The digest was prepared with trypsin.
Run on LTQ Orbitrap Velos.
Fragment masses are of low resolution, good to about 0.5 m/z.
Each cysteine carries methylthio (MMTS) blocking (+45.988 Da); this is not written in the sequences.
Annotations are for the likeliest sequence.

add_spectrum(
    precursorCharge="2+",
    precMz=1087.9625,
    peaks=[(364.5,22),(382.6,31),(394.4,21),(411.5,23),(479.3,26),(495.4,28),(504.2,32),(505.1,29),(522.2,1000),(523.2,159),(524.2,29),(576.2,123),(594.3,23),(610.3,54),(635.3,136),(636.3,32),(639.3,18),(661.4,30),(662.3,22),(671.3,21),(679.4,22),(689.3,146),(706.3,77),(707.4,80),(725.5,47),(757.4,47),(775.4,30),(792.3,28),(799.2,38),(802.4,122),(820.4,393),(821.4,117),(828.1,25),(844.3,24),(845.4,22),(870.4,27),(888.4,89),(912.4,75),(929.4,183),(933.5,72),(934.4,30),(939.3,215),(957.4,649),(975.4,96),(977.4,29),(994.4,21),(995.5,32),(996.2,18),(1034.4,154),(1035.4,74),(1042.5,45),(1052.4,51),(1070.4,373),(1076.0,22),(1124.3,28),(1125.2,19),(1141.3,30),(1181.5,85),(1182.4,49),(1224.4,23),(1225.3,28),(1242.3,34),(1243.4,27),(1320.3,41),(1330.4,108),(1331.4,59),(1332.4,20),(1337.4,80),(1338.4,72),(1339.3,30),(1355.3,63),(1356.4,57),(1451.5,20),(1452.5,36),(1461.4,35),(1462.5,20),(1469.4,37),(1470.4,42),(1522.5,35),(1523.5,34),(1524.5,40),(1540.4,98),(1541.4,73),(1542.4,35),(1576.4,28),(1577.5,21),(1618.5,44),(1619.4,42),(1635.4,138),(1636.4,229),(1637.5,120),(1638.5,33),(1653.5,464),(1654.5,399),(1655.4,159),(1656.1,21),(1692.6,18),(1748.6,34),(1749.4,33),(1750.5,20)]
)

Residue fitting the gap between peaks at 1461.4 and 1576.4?
Observed 115.0, residue mass 115.0, matched to aspartate (D).

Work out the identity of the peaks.
522.2 y(4); 635.3 y(5) +I; 706.3 y(6) +A; 820.4 y(7) +N; 933.5 y(8) +I; 1034.4 y(9) +T; 1181.5 y(10) +F; 1330.4 y(11) +C; 1461.4 y(12) +M; 1576.4 y(13) +D; 1748.6 y(15) +GD; 939.3 y(16)++ +Q; 994.4 b(9); 1141.3 b(10) +F; 1242.3 b(11) +T; 1355.3 b(12) +I; 1469.4 b(13) +N; 1540.4 b(14) +A; 1653.5 b(15) +I; 689.3 y(6)-NH3; 802.4 y(7)-H2O; 828.1 b(8)-NH3; 1124.3 b(10)-NH3; 1224.4 b(11)-H2O; 1225.3 b(11)-NH3; 1337.4 b(12)-H2O; 1451.5 b(13)-H2O; 1452.5 b(13)-NH3; 1522.5 b(14)-H2O; 1635.4 b(15)-H2O; 1636.4 b(15)-NH3; 523.2 y(4) isotope; 636.3 y(5) isotope; 821.4 y(7) isotope; 934.4 y(8) isotope; 1035.4 y(9) isotope; 1125.2 b(10)-NH3 isotope; 1182.4 y(10) isotope; 1243.4 b(11) isotope; 1331.4 y(11) isotope; 1356.4 b(12) isotope; 1462.5 y(12) isotope; 1470.4 b(13) isotope; 1541.4 b(14) isotope; 1577.5 y(13) isotope; 1637.5 b(15)-NH3 isotope; 1654.5 b(15) isotope; 1749.4 y(15) isotope

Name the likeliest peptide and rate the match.
AINQGDDMCFTINAIPTCR (very strong, 99%)

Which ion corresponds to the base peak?
Assignment for m/z 522.2: y(4), i.e. the last 4 residues (PTCR), charge 1+.